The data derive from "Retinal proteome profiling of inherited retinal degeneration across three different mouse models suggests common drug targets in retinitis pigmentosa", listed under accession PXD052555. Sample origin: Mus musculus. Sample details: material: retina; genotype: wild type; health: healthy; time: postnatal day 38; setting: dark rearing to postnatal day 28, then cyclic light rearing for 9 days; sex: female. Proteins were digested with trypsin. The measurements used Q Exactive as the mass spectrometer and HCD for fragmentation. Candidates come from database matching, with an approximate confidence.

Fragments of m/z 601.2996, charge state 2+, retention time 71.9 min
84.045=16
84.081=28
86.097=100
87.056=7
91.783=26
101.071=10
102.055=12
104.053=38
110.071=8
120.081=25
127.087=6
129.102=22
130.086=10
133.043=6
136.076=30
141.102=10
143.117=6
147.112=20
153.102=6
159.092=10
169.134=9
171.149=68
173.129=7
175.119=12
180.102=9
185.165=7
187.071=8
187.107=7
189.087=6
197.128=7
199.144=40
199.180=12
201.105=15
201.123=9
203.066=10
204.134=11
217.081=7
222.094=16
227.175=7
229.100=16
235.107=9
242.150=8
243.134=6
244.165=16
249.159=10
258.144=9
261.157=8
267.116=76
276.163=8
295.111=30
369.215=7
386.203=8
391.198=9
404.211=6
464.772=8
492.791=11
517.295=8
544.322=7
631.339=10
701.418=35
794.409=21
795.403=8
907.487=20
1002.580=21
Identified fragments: E-H2O immonium 84.05, K-NH3 immonium 84.08, L/I immonium 86.10, N immonium 87.06, Q immonium 101.07, E immonium 102.06, M immonium 104.05, y1-H2O 129.10, y1-NH3 130.09, Y immonium 136.08, y1 147.11, y2-H2O 258.14, a2 267.12, b2 295.11, y3-H2O 386.20, internal-LYN 391.20, y3 404.21, y4 517.30, y5 631.34, y6 794.41, y7 907.49
Proposed peptide: MYLYNIQEK
ID confidence: 0.99
Elemental formula: C55H84N12O16S | Calculated monoisotopic mass: 1200.5849 Da | Bond coverage: 6 of 8 | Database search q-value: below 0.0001 | Protein: Anoctamin-2 (Ano2, Q8CFW1) | Position in protein: 260-268 | Measured neutral mass: 1200.585 Da